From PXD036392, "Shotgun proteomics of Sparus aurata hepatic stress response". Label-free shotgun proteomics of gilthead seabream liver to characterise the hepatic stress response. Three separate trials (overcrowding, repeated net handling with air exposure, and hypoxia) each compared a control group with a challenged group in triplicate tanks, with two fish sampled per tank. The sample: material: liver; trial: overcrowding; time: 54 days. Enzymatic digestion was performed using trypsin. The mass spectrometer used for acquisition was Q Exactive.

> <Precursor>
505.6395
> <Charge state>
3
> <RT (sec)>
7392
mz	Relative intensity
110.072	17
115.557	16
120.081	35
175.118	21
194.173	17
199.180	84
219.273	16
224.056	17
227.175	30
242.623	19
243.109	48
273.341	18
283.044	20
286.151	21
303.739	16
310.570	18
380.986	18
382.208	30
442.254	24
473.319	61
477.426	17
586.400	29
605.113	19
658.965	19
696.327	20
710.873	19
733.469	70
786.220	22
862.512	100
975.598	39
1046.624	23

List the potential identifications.
LLAGNALEFLGLKR (near certain, 99%)

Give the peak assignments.
120.081 = F immonium | 175.118 = y1+ | 199.180 = a2+ | 227.175 = b2+ | 243.109 = internal-AGN | 473.319 = y4+ | 586.400 = y5+ | 733.469 = y6+ | 862.512 = y7+ | 975.598 = y8+ | 1046.624 = y9+

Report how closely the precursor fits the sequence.
The calculated value is m/z 505.6400, and the resulting error is -0.9 ppm.

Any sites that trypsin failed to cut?
The chain stayed uncut after K13, which makes 1.

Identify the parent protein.
2-amino-3-carboxymuconate-6-semialdehyde decarboxylase (ACMSD, A0A671VSR5), residues 319 to 332.

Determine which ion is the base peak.
m/z 862.512 is labelled y7+, which refers to the last 7 residues (EFLGLKR), charge 1+.